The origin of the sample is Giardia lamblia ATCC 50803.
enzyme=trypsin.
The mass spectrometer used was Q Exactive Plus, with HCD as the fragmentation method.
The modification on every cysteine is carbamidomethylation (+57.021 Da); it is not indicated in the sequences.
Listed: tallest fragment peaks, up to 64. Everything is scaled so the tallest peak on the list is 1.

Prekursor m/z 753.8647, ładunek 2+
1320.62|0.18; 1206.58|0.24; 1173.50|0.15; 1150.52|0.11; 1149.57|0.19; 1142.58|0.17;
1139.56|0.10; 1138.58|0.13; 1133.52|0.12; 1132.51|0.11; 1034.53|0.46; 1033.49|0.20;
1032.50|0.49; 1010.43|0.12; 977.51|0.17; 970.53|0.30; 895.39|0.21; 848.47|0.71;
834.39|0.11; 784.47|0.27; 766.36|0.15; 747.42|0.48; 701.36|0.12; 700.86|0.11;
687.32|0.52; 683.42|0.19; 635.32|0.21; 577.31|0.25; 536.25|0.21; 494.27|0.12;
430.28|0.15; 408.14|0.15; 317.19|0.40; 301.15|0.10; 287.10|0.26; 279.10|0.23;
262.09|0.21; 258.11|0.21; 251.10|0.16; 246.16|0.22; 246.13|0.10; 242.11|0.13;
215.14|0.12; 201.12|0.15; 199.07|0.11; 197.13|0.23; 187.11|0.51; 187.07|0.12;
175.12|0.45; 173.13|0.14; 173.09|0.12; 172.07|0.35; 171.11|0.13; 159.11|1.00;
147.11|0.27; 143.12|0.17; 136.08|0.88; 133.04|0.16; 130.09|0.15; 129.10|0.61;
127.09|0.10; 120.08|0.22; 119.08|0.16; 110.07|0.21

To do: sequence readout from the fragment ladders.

Given a precursor m/z of 753.8647 and a charge of 2+, the neutral mass equals 1505.715 Da.

Series: y; read from: C-terminus; start: water plus a proton (19.018):
y1 175.12: +156.10 = R
y2 246.16: +71.04 = A
y3 317.19: +71.03 = A
y4 430.28: +113.09 = L/I
y5 577.31: +147.03 = M(+15.99)
y7 747.42: +170.11 = a gap that could be A + V, or G + L/I
y8 848.47: +101.05 = T
y9 977.51: +129.04 = E
y10 1034.53: +57.02 = G
y11 1149.57: +115.04 = D
y12 1206.58: +57.01 = G
y13 1320.62: +114.04 = N
MH+ - last y ion: 186.10 = a gap that could be S + V

Here is the b series, read from the N-terminus and starting from a proton (1.007):
b2 187.11: +186.10 = a gap that could be S + V
b3 301.15: +114.04 = N

The steps fix {186.10}NGDGET{170.11}M[+15.9949]LAAR, where a mass stands for residues that they leave open. L = Leu or Ile.

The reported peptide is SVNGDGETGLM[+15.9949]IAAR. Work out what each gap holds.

- SV: calculated 186.100, observed 186.10
- GL: calculated 170.106, observed 170.11
Its calculated mass is 1505.714 Da, and the precursor gives 1505.715.

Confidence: firm, 99%
Labelled peaks: 159.11 is a2, 175.12 is y1, 187.11 is b2, 246.16 is y2, 287.10 is int(NGD), 301.15 is b3, 317.19 is y3, 430.28 is y4, 577.31 is y5, 683.42 is y7-CH4SO, 747.42 is y7, 784.47 is y8-CH4SO, 848.47 is y8, 970.53 is y10-CH4SO, 977.51 is y9, 1034.53 is y10, 1142.58 is y12-CH4SO, 1149.57 is y11, 1206.58 is y12, 1320.62 is y13